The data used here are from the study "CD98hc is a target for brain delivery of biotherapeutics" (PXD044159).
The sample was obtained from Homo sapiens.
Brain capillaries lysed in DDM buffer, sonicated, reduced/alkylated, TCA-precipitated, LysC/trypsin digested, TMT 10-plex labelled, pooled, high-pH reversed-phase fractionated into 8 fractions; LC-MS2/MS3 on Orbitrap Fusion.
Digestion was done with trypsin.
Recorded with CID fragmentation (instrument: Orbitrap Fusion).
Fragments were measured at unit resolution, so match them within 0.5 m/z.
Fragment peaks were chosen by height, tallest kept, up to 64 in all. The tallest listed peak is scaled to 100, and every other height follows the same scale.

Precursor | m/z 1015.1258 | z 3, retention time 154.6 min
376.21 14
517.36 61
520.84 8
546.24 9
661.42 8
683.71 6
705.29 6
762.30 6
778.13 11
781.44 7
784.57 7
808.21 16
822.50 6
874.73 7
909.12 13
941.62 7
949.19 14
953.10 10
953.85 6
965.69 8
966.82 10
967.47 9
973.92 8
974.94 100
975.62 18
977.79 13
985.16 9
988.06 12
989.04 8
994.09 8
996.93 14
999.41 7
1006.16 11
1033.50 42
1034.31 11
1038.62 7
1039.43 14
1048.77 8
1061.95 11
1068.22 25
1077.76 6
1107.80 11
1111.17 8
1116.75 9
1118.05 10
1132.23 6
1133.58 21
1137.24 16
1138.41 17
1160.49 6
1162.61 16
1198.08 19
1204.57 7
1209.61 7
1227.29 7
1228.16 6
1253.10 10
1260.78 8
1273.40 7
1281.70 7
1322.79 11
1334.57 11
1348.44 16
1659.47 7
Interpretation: NM[Oxidation]NC[Carbamidomethyl]IEMGGNPLENSGFEPGAFDGLK[TMT6plex] (prob. 0.85)
Molecular formula: C126[13C]4H200N33[15N]O44S3
Monoisotopic mass: 3042.3724 Da
Error: -5.5 ppm
Share of listed intensity explained: 45%
Bond coverage: 13 of 25
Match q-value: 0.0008
Stretches of unproven order: N1-I5, G9-N10, P11-E13, N14-S15, G16-F17, P19-A21, G24-L25
Peak annotations: 376.21 [y1]; 517.36 [y8++]; 546.24 [y3]; 661.42 [y4]; 683.71 [y11++]; 778.13 [b6]; 784.57 [y13++]; 808.21 [y5]; 909.12 [b7]; 941.62 [b17++]; 949.19 [b8-NH3]; 953.85 [y16++]; 996.93 [b18-H2O++]; 1006.16 [b18++ or b9-NH3]; 1033.50 [y8]; 1034.31 [y8 13C]; 1039.43 [y18++]; 1068.22 [y19++]; 1133.58 [y20++]; 1137.24 [b10]; 1162.61 [y9]; 1198.08 [y21++]; 1334.57 [y23++ or b25++]